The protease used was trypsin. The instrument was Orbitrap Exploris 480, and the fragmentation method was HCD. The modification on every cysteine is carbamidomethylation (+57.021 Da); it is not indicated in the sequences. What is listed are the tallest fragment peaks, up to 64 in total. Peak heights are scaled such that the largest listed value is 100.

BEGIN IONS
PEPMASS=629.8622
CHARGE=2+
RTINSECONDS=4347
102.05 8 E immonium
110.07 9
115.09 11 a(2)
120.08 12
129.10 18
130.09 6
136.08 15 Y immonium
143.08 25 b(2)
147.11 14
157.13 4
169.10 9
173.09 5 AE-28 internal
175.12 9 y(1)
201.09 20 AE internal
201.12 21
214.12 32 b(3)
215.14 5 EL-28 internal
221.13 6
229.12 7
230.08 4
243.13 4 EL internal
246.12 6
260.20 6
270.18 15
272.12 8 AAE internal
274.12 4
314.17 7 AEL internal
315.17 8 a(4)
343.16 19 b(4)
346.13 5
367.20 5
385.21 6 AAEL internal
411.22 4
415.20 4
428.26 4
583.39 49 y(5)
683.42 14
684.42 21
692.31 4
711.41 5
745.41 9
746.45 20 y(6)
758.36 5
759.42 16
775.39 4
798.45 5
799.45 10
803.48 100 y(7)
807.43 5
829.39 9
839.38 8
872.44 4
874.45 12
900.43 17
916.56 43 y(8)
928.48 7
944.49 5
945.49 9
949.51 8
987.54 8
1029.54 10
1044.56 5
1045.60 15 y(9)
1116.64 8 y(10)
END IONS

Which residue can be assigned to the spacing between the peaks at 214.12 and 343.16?
A residue mass of 129.04, that of glutamate (E), matches the observed gap of 129.04.

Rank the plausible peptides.
AAAELGYPVIVR (prob. 0.99)
Probable second peptide in the scan: SWDRVNAALENEEIIK (3+, m/z 629.66): 147.11: y(1), 260.20: y(2), 274.12: b(2), 745.41: y(6), 758.36: b(6), 829.39: b(7), 874.45: y(7), 900.43: b(8), 987.54: y(8)